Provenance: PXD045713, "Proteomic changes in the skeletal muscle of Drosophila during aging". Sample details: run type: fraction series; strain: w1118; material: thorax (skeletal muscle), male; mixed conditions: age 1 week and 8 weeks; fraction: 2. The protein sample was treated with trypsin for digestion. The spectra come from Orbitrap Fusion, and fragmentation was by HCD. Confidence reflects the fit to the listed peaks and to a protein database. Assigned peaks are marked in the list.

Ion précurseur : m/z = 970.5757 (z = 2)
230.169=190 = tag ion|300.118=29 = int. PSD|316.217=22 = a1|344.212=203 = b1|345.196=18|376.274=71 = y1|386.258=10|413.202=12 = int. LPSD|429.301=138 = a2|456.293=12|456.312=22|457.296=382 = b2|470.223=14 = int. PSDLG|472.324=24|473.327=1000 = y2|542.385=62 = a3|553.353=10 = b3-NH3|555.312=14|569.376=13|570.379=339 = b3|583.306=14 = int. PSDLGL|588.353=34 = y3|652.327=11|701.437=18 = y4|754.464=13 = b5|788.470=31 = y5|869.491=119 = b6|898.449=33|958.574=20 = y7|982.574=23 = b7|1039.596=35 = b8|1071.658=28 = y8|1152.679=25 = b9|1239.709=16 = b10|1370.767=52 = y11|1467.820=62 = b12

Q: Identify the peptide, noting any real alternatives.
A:
#1 [TMT6plex]-NLLPSDLGLSLDPK[TMT6plex] (99%)

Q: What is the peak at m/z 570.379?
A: That peak, m/z 570.379, is b3: the first 3 residues (NLL), charge 1+.

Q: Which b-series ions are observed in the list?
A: b1, b2, b3, b5, b6, b7, b8, b9, b10 and b12.